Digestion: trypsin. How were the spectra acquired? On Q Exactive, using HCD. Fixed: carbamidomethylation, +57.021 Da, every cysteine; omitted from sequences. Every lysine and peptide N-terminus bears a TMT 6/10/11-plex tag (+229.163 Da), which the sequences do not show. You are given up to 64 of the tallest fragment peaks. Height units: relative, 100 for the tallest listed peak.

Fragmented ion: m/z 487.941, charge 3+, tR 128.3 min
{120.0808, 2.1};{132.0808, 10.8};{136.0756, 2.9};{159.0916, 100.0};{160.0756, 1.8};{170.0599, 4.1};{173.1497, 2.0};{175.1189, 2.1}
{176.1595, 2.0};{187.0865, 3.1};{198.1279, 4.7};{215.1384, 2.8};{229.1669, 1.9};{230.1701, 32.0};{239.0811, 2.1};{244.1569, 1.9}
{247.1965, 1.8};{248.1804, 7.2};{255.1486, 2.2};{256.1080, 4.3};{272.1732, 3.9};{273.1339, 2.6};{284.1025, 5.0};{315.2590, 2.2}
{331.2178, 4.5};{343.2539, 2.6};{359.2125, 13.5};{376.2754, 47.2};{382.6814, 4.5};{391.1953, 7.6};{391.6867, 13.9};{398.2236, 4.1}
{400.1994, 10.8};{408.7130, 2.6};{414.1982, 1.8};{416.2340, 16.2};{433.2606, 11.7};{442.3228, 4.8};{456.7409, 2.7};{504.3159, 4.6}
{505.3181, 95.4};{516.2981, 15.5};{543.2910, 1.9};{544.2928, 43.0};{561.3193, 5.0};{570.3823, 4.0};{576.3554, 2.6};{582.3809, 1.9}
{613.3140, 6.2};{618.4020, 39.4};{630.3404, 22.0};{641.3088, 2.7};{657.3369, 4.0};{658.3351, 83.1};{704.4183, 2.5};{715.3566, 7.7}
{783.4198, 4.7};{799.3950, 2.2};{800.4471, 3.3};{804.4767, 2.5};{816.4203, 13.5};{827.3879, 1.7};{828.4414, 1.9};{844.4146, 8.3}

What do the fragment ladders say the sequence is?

Precursor (3+) at m/z 487.941: neutral mass 1460.801 Da.

y ions in order from the C-terminus, measured from water plus a proton (19.018):
y1 376.2754: +357.2576 = K(+229.16)
y2 505.3181: +129.0427 = E
y3 618.4020: +113.0839 = L/I
y4 804.4767: +186.0747 = W
MH+ minus the last y ion: 657.33 = residues not identified by this step

Stepping through the b ions from the N-terminus, beginning from a proton (1.007):
b1 359.2125: +358.2052 = E with the terminal +229.16
b2 416.2340: +57.0215 = G
b3 544.2928: +128.0588 = Q
b4 658.3351: +114.0423 = N
b5 844.4146: +186.0795 = W
MH+ - H2O - last b ion: 599.38 = residues not identified by this step

The peptide in the match is EGQNWLEK, at 1460.803 Da by calculation. Note that the steps do not separate L from I.

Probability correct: 99%
Annotated peaks: 159.0916 = imm W; 230.1701 = intact tag; 244.1569 = y2-H2O++; 331.2178 = a1; 359.2125 = b1; 376.2754 = y1; 398.2236 = b2-H2O; 416.2340 = b2; 505.3181 = y2; 516.2981 = a3; 544.2928 = b3; 618.4020 = y3; 630.3404 = a4; 641.3088 = b4-NH3; 658.3351 = b4; 804.4767 = y4; 816.4203 = a5; 827.3879 = b5-NH3; 844.4146 = b5